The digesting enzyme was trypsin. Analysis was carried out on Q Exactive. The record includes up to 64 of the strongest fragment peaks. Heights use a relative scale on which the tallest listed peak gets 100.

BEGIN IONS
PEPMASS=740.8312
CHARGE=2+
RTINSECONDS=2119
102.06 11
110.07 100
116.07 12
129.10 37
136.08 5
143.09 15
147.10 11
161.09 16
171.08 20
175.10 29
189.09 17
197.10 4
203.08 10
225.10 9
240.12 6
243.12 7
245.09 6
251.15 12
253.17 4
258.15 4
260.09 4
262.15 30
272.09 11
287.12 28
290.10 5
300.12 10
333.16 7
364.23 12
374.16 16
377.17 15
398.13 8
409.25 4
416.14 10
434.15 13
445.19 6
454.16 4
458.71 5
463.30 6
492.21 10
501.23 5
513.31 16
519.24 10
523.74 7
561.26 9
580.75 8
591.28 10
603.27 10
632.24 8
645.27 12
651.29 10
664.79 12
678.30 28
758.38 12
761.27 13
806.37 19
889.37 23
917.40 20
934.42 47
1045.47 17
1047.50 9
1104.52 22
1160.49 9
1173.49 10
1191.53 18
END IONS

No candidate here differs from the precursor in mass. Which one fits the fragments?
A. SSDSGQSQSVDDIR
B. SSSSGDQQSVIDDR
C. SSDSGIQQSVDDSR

Answer: C
For the b and y ions, the match counts are 4 for A, 1 for B and 11 for C.

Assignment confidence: high
Matched peaks: {"SGI internal": 258.15, "DSG internal": 260.09, "y2": 262.15, "b3": 290.10, "y3": 377.17, "b5-H2O": 416.14, "b5": 434.15, "y8-H2O++": 458.71, "y4": 492.21, "y5": 591.28, "y12-NH3++": 645.27, "y6": 678.30, "y7": 806.37, "y8-NH3": 917.40, "y8": 934.42, "y9": 1047.50, "y10": 1104.52}
Likely also present: STEDGVKEEESHM (2+, m/z 739.31): b2 189.09, y2 287.12, y5 632.24, y6 761.27, y7 889.37, y9 1045.47, y10 1160.49